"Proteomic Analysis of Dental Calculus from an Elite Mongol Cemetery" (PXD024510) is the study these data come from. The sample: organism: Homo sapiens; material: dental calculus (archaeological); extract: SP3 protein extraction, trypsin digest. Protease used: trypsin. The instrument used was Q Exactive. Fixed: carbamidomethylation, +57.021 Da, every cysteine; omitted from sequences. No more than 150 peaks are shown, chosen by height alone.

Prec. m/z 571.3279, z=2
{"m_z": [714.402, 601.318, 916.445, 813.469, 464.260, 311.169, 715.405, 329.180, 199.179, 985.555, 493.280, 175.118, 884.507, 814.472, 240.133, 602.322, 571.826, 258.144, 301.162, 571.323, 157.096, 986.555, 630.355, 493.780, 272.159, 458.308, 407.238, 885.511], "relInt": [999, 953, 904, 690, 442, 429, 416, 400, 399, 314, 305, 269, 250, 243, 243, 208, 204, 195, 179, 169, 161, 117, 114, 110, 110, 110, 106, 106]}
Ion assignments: 175.118 -> y1+; 464.260 -> y4+; 601.318 -> y5+; 301.162 -> y5++; 714.402 -> y6+; 813.469 -> y7+; 407.238 -> y7++; 884.507 -> y8+; 985.555 -> y9+; 493.280 -> y9++; 157.096 -> b2+; 258.144 -> b3+; 329.180 -> b4+; 240.133 -> b3-H2O+; 311.169 -> b4-H2O+; 571.323 -> prec++; 272.159 -> int. VTA; 493.780 -> y9++ M+1; 571.826 -> prec++ M+1; 602.322 -> y5+ M+1; 715.405 -> y6+ M+1; 814.472 -> y7+ M+1; 885.511 -> y8+ M+1; 986.555 -> y9+ M+1
Match: GVTAVIHFAAR (confidence 99%)
Molecular formula: C52H84N16O13; Monoisotopic mass: 1140.6404 Da; Mass error: +0.8 ppm; Matched intensity: 83%; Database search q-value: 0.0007